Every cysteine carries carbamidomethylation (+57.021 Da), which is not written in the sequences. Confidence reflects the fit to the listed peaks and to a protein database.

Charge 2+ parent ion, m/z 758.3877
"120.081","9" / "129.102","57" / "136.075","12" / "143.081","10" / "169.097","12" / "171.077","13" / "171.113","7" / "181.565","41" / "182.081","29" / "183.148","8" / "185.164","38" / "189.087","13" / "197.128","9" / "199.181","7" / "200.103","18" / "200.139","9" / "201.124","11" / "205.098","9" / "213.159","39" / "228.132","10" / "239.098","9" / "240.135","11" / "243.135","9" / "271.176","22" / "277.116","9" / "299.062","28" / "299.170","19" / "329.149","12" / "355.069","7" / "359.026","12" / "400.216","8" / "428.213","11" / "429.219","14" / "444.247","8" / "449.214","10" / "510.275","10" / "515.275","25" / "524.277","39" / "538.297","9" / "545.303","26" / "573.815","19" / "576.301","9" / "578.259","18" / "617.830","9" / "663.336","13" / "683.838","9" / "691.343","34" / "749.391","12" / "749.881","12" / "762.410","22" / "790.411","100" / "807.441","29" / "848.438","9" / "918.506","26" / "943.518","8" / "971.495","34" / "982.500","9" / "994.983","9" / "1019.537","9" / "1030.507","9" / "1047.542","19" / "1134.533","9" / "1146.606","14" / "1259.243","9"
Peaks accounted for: 136.075 = imm Y, 182.081 = y1, 444.247 = KEVS internal, 449.214 = b3, 515.275 = b8-H2O++, 524.277 = b8++, 573.815 = b9++, 578.259 = b4, 691.343 = b5, 749.391 = precursor-H2O++, 749.881 = precursor-NH3++, 762.410 = a6, 790.411 = b6, 918.506 = b7, 1030.507 = b8-NH3, 1047.542 = b8, 1146.606 = b9
Candidate sequences:
1. RYEEIVKEVSTY: 99%
Formula: C68H106N16O23; Calculated monoisotopic mass: 1514.7617 Da; Backbone bonds with an ion: 8 of 11; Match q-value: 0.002; Neutral mass: 1514.761 Da; Termini: one end was not made by the enzyme

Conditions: The sample originates from Homo sapiens. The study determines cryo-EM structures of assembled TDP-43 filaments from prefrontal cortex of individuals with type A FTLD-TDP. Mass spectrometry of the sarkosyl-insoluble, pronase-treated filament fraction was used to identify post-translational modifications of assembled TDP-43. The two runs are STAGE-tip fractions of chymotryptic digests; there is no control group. Protein digestion was performed with chymotrypsin. These are HCD spectra acquired on Orbitrap Eclipse.